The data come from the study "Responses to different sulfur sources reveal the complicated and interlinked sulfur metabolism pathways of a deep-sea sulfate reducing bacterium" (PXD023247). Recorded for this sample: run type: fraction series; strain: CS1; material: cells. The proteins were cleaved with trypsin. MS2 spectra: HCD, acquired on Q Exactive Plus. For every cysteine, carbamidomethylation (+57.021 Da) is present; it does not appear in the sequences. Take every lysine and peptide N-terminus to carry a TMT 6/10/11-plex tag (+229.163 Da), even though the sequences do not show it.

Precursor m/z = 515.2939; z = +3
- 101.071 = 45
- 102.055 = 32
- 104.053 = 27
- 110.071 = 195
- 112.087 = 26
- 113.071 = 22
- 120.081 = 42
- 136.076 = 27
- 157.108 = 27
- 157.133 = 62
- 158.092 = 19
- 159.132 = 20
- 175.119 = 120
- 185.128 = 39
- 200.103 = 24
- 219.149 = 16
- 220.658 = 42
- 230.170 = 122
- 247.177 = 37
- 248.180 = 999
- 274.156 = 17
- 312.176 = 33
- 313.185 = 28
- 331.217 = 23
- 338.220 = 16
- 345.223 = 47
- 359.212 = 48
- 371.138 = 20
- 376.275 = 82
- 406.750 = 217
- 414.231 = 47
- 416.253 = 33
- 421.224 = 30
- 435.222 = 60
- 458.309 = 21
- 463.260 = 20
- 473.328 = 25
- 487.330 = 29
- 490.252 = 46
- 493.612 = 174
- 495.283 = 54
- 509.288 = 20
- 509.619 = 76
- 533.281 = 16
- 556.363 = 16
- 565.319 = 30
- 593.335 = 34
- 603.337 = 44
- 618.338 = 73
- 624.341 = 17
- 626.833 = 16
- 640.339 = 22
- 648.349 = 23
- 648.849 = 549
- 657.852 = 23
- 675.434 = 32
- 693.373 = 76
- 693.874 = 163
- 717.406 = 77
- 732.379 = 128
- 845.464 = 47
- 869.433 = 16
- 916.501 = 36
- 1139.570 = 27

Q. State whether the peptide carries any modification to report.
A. No, none to report.

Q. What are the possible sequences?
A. EMLEIADKH
Est. probability: 90%

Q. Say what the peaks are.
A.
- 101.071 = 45 none
- 102.055 = 32 immonium E
- 104.053 = 27 immonium M
- 110.071 = 195 immonium H
- 112.087 = 26 none
- 113.071 = 22 none
- 120.081 = 42 none
- 136.076 = 27 none
- 157.108 = 27 none
- 157.133 = 62 none
- 158.092 = 19 none
- 159.132 = 20 none
- 175.119 = 120 none
- 185.128 = 39 none
- 200.103 = 24 none
- 219.149 = 16 none
- 220.658 = 42 none
- 230.170 = 122 whole tag
- 247.177 = 37 none
- 248.180 = 999 none
- 274.156 = 17 none
- 312.176 = 33 none
- 313.185 = 28 none
- 331.217 = 23 a1
- 338.220 = 16 none
- 345.223 = 47 none
- 359.212 = 48 b1
- 371.138 = 20 none
- 376.275 = 82 none
- 406.750 = 217 y5++
- 414.231 = 47 none
- 416.253 = 33 none
- 421.224 = 30 none
- 435.222 = 60 none
- 458.309 = 21 none
- 463.260 = 20 none
- 473.328 = 25 none
- 487.330 = 29 none
- 490.252 = 46 b2
- 493.612 = 174 none
- 495.283 = 54 none
- 509.288 = 20 precursor-H2O+++
- 509.619 = 76 precursor-NH3+++
- 533.281 = 16 none
- 556.363 = 16 none
- 565.319 = 30 none
- 593.335 = 34 y8++
- 603.337 = 44 b3
- 618.338 = 73 none
- 624.341 = 17 none
- 626.833 = 16 none
- 640.339 = 22 none
- 648.349 = 23 none
- 648.849 = 549 none
- 657.852 = 23 none
- 675.434 = 32 none
- 693.373 = 76 none
- 693.874 = 163 none
- 717.406 = 77 none
- 732.379 = 128 b4
- 845.464 = 47 b5
- 869.433 = 16 none
- 916.501 = 36 b6
- 1139.570 = 27 none

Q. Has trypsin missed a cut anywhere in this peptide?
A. The chain stayed uncut after K8, which makes 1.

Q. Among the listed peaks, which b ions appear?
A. b1, b2, b3, b4, b5 and b6.

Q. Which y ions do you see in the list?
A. y5 and y8.